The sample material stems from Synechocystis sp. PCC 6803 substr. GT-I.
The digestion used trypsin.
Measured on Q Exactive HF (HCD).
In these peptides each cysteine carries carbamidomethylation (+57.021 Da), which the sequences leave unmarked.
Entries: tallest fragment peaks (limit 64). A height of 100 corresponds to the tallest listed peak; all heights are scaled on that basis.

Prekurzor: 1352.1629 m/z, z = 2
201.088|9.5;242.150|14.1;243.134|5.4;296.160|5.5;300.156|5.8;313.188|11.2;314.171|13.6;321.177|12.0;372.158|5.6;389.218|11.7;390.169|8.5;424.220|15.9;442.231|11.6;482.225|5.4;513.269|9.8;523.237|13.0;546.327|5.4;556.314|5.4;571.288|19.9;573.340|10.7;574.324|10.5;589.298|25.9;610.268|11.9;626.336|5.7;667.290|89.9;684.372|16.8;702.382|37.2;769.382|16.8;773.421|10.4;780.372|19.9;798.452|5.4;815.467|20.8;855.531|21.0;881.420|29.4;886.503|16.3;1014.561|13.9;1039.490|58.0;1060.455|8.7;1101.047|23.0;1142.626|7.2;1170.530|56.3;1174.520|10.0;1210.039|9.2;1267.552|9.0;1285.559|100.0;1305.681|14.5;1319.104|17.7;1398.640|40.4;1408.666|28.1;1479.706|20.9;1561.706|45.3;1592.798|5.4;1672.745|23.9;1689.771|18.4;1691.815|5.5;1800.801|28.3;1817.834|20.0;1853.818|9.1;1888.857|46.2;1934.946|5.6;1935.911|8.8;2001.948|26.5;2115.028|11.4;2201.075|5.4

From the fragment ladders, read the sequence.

Precursor: m/z 1352.1629; charge: 2+; neutral mass: 2702.311 Da.

y series | from C-terminus | start H2O + H+ (19.018):
y 321.177: +302.159 = unidentified residues
y 523.237: +202.060 = a gap, perhaps A + M, or D + S
y 610.268: +87.031 = S
y 667.290: +57.022 = G
y 780.372: +113.082 = L/I
y 881.420: +101.048 = T
y 1039.490: +158.070 = a gap, perhaps A + S, or G + T
y 1170.530: +131.040 = M
y 1285.559: +115.029 = tentatively D
y 1398.640: +113.081 = L/I
y 1561.706: +163.066 = Y
y 1689.771: +128.065 = Q
y 1817.834: +128.063 = Q
y 1888.857: +71.023 = A
y 2001.948: +113.091 = L/I
y 2115.028: +113.080 = L/I
The last y ion falls 588.29 short of MH+, which corresponds to unidentified residues

From a start of one proton (1.007), the b ions read from the N-terminal end:
b2 201.088: +200.081 = a gap, perhaps A + E
b3 314.171: +113.083 = L/I
b4 442.231: +128.060 = Q
b5 589.298: +147.067 = F
b6 702.382: +113.084 = L/I
b7 815.467: +113.085 = L/I
b8 886.503: +71.036 = A
b9 1014.561: +128.058 = Q
b10 1142.626: +128.065 = Q
b11 1305.681: +163.055 = Y

These steps get as far as {200.081}LQFLLAQQYL{115.029}M{158.070}TLGS{202.060}{302.159}, leaving the gaps open. Mass does not tell L from I, so L stands for either.

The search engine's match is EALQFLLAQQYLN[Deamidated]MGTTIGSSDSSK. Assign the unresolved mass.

The gap of 200.081 is EA, calculated 200.080.
The gap of 115.029 is N[Deamidated], calculated 115.027.
The gap of 158.070 is GT, calculated 158.069.
The gap of 202.060 is SD, calculated 202.059.
The gap of 302.159 is SSK, calculated 302.159.
Calculated mass 2702.311 Da; observed 2702.311 Da.

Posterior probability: 99%
Peak assignments: b2 = 201.088, internal LQ = 242.150, b3-H2O = 296.160, internal ALQ = 313.188, b3 = 314.171, y3 = 321.177, internal LQF = 389.218, b4-H2O = 424.220, b4 = 442.231, y5 = 523.237, b5-H2O = 571.288, b5 = 589.298, y6 = 610.268, y7 = 667.290, b6-H2O = 684.372, b6 = 702.382, y8 = 780.372, b7 = 815.467, y9 = 881.420, b8 = 886.503, b9 = 1014.561, y11 = 1039.490, b10 = 1142.626, y12 = 1170.530, y13-H2O = 1267.552, y13 = 1285.559, b11 = 1305.681, y14 = 1398.640, y15 = 1561.706, y16-NH3 = 1672.745, y16 = 1689.771, y17-NH3 = 1800.801, y17 = 1817.834, y18 = 1888.857, y19 = 2001.948, y20 = 2115.028